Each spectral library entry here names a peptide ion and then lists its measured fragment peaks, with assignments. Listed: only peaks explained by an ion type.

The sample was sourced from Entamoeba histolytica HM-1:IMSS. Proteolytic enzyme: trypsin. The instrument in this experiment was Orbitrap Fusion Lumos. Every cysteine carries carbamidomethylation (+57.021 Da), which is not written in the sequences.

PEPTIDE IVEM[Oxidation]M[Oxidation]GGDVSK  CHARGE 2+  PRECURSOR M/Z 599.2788
(129.102 0.160) y1-H2O / (185.165 1.000) a2 / (213.160 0.334) b2 / (234.144 0.235) y2 / (333.215 0.218) y3 / (428.681 0.211) y8 2+ / (562.283 0.319) y6 / (709.320 0.243) y7 /
(792.356 0.168) y8-CH4SO / (921.395 0.298) y9-CH4SO / (985.390 0.326) y9
Match confidence: near certain, 99%

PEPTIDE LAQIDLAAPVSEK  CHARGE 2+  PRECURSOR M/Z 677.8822
(147.113 0.117) y1 / (157.133 0.278) a2 / (169.133 0.054) internal-PV-CO / (185.128 0.350) b2 / (197.128 0.152) internal-PV / (200.103 0.230) internal-AQ / (201.123 0.085) internal-ID-CO / (214.155 0.199) internal-QI-CO /
(229.118 0.064) internal-ID / (242.150 0.063) internal-QI / (276.155 0.050) y2 / (284.160 0.053) internal-PVS / (285.192 0.059) a3 / (300.155 0.094) internal-DLA / (313.187 0.734) b3 / (342.202 0.068) internal-IDL /
(357.177 0.093) internal-QID / (363.187 0.297) y3 / (371.193 0.072) internal-DLAA / (413.203 0.068) internal-PVSE / (413.239 0.062) internal-IDLA / (428.214 0.068) internal-AQID / (524.271 0.075) b5-NH3 / (541.298 0.151) b5 /
(559.308 1.000) y5 / (576.817 0.226) y11-H2O 2+ / (612.335 0.068) y6-H2O / (630.345 0.521) y6 / (701.382 0.576) y7 / (814.466 0.341) y8 / (929.492 0.880) y9 / (1042.577 0.504) y10 /
(1153.611 0.085) y11-NH3 / (1170.633 0.071) y11
Match confidence: near certain, 99%